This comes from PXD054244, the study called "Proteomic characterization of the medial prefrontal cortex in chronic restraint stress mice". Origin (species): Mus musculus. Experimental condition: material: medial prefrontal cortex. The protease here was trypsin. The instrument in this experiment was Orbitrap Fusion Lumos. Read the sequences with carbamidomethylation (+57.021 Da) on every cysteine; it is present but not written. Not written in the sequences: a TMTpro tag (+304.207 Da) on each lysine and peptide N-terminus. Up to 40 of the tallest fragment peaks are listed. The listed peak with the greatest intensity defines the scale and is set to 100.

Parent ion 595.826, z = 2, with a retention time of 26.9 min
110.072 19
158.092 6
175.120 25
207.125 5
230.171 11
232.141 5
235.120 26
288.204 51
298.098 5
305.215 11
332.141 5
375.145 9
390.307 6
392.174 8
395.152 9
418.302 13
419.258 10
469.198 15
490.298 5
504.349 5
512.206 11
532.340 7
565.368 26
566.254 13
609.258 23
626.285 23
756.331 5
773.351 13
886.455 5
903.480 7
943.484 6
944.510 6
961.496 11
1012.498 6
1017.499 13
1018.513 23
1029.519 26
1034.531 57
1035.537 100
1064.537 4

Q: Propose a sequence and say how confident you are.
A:
#1 LFPHCGR (prob. 99%)

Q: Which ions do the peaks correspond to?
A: 110.072: immonium H | 158.092: y(1)-NH3 | 175.120: y(1) | 232.141: y(2) | 305.215: cleaved tag | 375.145: y(3)-NH3 | 390.307: a(1) | 392.174: y(3) | 395.152: internal PHC | 418.302: b(1) | 512.206: y(4)-NH3 | 565.368: b(2) | 609.258: y(5)-NH3 | 626.285: y(5) | 756.331: y(6)-NH3 | 773.351: y(6)

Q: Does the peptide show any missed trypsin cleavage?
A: None present.

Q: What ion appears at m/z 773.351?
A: m/z 773.351 is due to y(6), that is, the last 6 residues (FPHCGR), charge 1+.

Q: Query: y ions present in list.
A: y1, y2, y3, y5 and y6.

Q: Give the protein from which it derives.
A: V-type proton ATPase subunit d 1 (Atp6v0d1, P51863), residues 240 to 246.